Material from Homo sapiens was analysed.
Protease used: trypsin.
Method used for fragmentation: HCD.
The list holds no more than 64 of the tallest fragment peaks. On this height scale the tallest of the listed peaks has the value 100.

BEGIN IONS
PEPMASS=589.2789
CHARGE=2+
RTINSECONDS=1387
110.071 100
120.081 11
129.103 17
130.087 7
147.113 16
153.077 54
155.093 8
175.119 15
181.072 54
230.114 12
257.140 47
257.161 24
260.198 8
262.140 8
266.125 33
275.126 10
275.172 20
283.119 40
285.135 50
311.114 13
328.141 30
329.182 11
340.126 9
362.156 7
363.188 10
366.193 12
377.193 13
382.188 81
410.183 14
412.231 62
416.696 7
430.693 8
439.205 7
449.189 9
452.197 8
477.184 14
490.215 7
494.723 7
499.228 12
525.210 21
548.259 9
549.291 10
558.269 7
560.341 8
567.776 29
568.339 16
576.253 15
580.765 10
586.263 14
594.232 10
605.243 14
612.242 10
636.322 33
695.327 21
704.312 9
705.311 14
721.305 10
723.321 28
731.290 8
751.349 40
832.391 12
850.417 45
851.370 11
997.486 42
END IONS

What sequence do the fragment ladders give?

The 2+ precursor ion, m/z 589.2789, has neutral mass 1176.543 Da.

y ions read from the C-terminal end; the starting point is water plus a proton (19.018):
y1 147.113: +128.095 = K
y2 275.172: +128.059 = Q
y3 412.231: +137.059 = H
y4 549.291: +137.060 = H
y5 636.322: +87.031 = S
y6 751.349: +115.027 = D
y7 850.417: +99.068 = V
y8 997.486: +147.069 = F
Remaining mass between the last y ion and MH+: 180.06 = H with the terminal +43.01

The b-ion series, read from the N-terminus, with a start of 1.007 (one proton):
b1 181.072: +180.065 = H with the terminal +43.01
b2 328.141: +147.069 = F

Peptide: [+43.0058]-HFVDSHHQK | calculated mass: 1176.542 Da.

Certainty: confident
Peak assignments: immonium H (110.071), immonium F (120.081), y1-H2O (129.103), y1-NH3 (130.087), y1 (147.113), a1 (153.077), b1 (181.072), y2-H2O (257.161), int HQ (266.125), int HH (275.126), y2 (275.172), b2 (328.141), int DSH (340.126), int SHH (362.156), y3 (412.231), b7^2 (452.197), int DSHH (477.184), int SHHQ (490.215), y4 (549.291), prec-NH3^2 (580.765), y5 (636.322), y6 (751.349), y7 (850.417), y8 (997.486)